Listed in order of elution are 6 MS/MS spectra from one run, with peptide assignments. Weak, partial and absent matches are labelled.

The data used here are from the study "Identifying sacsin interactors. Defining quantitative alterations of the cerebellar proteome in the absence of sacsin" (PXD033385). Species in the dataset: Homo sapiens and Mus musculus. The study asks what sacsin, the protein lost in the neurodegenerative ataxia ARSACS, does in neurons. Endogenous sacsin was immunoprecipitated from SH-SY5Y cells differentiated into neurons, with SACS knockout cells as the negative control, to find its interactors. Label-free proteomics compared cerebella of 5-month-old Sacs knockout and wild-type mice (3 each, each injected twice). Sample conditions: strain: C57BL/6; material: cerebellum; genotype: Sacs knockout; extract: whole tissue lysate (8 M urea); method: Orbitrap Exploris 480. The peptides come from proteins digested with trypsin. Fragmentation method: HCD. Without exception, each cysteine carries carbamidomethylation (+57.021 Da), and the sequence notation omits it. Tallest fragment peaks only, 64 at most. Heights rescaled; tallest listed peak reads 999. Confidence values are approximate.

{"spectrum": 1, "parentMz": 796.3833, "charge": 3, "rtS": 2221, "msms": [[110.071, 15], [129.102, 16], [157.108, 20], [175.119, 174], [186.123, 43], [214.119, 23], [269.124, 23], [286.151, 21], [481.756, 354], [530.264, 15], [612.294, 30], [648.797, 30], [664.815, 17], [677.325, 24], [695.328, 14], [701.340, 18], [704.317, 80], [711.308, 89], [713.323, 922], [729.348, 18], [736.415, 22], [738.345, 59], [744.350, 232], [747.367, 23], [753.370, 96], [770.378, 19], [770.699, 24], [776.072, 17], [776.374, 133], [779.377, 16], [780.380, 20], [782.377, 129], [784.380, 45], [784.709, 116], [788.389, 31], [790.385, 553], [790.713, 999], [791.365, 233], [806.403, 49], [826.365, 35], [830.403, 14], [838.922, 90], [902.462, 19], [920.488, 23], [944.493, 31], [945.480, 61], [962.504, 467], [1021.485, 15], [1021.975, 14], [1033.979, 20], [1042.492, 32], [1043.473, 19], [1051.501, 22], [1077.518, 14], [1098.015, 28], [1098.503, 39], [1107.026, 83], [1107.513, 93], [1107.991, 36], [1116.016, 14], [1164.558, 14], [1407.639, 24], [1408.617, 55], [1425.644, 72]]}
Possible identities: no peptide assigned

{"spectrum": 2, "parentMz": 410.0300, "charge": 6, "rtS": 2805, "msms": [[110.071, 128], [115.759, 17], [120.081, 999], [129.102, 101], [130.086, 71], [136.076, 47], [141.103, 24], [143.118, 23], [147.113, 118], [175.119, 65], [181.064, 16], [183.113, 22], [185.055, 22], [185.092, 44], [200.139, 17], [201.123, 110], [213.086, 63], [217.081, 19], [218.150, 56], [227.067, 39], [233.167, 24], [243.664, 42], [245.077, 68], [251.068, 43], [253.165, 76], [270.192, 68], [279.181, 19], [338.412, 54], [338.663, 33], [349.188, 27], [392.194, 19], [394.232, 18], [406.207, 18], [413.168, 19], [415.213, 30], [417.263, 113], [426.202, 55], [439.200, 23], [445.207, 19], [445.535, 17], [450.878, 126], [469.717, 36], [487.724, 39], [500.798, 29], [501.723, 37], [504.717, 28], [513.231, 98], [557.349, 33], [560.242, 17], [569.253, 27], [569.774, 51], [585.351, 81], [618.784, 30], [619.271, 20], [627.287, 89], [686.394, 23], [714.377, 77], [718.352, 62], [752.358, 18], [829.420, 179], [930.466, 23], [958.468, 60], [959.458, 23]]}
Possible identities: {"LRFPAEDEFPDLSSHNNHMAK": "good, 90%"}
Formula: C107H159N31O34S
Matched intensity: 76%
Residues whose order the peaks leave open: L1-R2, P4-A5, E6-D7, H15-H18
Identified fragments:
- 120.081: Imm-F
- 829.420: b7
- 110.071: Imm-H
- 450.878: y12+++
- 147.113: y1
- 417.263: b3
- 201.123: y2-NH3
- 129.102: y1-H2O
- 513.231: y9++
- 627.287: y11++
- 585.351: b5
- 253.165: b2-NH3
- 130.086: y1-NH3
- 245.077: ED internal
- 270.192: b2
- 213.086: PD internal
- 958.468: b8
- 218.150: y2
- 426.202: y7++
- 569.774: y10++
- 185.092: PD-CO internal
- 227.067: ED-H2O internal
- 469.717: y8++
- 415.213: b7++
- 504.717: y9-NH3++
- 349.188: y3
- 930.466: a8
- 217.081: ED-CO internal
- 413.168: PAED internal
- 445.207: FPAE internal
- 406.207: b7-H2O++
- 200.139: y2-H2O

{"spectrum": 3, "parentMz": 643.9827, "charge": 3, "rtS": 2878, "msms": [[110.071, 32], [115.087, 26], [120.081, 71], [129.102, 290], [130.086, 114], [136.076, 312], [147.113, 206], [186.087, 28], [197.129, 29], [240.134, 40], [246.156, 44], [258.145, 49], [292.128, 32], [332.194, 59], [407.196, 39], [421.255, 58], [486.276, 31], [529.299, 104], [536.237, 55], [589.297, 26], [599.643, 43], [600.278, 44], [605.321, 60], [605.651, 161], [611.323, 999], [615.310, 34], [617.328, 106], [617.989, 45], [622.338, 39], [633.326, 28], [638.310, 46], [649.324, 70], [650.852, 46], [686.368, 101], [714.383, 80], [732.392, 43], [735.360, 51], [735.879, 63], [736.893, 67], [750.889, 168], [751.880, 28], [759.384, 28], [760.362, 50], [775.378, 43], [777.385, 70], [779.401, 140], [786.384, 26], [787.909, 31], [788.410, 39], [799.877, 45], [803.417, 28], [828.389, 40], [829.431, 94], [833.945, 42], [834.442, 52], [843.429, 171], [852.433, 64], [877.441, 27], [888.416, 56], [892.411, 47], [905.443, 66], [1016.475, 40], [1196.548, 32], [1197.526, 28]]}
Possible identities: {"EFKVEVYQ(+0.98)QQIEMEK via the M+1 peak": "fair, 65%", "EFKVEVYQQQIEMEK via the M+2 peak": "speculative, 20%"}
The 1 Da shift has two readings: isotope or deamidation.
Identified fragments, taking the likeliest candidate:
- 136.076: Imm-Y
- 129.102: y1-H2O
- 147.113: y1
- 130.086: y1-NH3
- 714.383: b6-H2O
- 120.081: Imm-F
- 777.385: y6
- 649.324: y5
- 905.443: y7
- 888.416: y7-NH3
- 536.237: y4
- 760.362: y6-NH3
- 258.145: y2-H2O
- 732.392: b6
- 1016.475: y8-H2O
- 407.196: y3
- 615.310: b5-H2O
- 486.276: b4-H2O
- 633.326: b5
- 759.384: y6-H2O
- 1197.526: y9
- 877.441: b7-H2O

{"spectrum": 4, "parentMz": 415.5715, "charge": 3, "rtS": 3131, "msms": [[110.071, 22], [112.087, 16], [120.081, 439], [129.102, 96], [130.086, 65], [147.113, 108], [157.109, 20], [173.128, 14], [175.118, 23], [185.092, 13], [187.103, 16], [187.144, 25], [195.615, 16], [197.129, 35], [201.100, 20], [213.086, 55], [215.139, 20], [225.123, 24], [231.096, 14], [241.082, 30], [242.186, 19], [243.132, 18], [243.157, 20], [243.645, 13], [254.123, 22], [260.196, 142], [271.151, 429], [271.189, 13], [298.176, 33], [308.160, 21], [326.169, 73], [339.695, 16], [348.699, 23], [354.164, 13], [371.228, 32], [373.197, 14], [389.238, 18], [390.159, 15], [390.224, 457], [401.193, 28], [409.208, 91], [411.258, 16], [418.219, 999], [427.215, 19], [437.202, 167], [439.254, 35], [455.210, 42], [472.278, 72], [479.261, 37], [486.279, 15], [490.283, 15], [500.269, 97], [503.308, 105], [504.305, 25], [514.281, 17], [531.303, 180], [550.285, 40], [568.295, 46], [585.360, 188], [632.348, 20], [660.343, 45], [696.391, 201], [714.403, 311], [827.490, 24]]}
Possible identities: unidentified

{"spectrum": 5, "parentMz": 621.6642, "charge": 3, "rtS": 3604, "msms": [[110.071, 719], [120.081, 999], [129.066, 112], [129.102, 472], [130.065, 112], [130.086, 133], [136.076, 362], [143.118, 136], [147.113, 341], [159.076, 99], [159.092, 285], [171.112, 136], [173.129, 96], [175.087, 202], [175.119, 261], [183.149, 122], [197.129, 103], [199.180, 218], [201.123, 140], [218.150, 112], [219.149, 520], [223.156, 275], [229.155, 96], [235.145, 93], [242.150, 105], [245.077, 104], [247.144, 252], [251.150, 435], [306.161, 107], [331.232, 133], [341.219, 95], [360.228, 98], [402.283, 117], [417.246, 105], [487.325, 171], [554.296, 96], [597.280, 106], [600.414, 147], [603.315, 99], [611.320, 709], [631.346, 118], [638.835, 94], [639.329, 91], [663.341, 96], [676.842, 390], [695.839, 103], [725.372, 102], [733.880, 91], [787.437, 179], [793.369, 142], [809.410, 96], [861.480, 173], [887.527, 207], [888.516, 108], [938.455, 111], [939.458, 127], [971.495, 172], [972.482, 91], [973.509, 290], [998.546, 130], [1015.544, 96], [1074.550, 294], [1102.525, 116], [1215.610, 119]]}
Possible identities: {"FVLINW(+15.99)TGEGVNDVRK": "fair, 75%"}
Identified fragments:
- 120.081: Imm-F
- 219.149: a2
- 129.102: y1-H2O
- 147.113: y1
- 1074.550: y10
- 973.509: y9
- 159.092: Imm-W
- 247.144: b2
- 787.437: y7
- 130.086: y1-NH3
- 1215.610: b11-NH3
- 631.346: y5
- 402.283: y3
- 695.839: y12++
- 360.228: b3
- 341.219: LIN internal

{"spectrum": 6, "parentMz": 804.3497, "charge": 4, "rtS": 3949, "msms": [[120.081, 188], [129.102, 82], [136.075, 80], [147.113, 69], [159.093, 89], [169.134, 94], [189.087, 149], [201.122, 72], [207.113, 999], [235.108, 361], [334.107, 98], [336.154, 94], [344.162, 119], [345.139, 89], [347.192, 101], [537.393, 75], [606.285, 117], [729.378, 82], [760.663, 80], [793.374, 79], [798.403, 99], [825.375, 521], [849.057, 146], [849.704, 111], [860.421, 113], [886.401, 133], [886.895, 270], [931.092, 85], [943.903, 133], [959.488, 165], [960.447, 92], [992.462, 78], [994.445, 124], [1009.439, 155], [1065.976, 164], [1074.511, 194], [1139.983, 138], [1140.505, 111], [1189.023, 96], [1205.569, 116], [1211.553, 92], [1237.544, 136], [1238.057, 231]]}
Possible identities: {"SFTSM(+15.99)DAPVMIMN(+0.98)GKDEMHDVEDELAQR via the M+1 peak": "good, 90%"}
Formula: C132H209N35O50S4
Matched intensity: 52%
Protein match: Gamma-adducin (Add3, Q9QYB5)
Residues whose order the peaks leave open: S1-F2, S4-M10, G14-M18, E22-R28
Identified fragments:
- 207.113: a2
- 235.108: b2
- 886.895: y15++ M+1
- 1074.511: y9
- 120.081: Imm-F
- 959.488: y8
- 1065.976: y18++
- 1009.439: y17++
- 189.087: TS internal
- 886.401: y15++
- 943.903: y16++
- 606.285: y10++
- 860.421: y7
- 334.107: M(+15.99)DA internal
- 336.154: b3
- 1211.553: y10